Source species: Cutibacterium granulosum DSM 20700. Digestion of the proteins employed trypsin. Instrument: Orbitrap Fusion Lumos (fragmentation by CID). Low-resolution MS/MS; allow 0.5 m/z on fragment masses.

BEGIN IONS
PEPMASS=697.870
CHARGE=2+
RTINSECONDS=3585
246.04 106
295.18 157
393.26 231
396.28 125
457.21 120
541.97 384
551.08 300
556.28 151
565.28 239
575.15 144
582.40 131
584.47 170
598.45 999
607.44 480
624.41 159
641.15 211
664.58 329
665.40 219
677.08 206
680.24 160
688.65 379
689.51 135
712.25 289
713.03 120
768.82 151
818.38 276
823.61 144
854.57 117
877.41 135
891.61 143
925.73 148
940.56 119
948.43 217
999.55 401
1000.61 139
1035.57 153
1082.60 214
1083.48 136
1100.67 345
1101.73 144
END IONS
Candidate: FVLSAGHSSLTLY
How sure: 99%
Lower-ranked matches: none
PTMs: none | Intensity explained: 44% | Cleavages seen: 8 of 12 | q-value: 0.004 | Peptide ends: one end was not made by the enzyme
Annotated peaks: 295.18 -> y2, 396.28 -> y3, 551.08 -> b11^2+, 575.15 -> b6 or y11^2+, 607.44 -> b12^2+, 624.41 -> y12^2+, 688.65 -> prec-H2O^2+, 712.25 -> b7, 877.41 -> y8, 948.43 -> y9, 999.55 -> b10, 1000.61 -> b10 M+1, 1035.57 -> y10, 1082.60 -> b11-H2O, 1083.48 -> b11-H2O M+1, 1100.67 -> b11, 1101.73 -> b11 M+1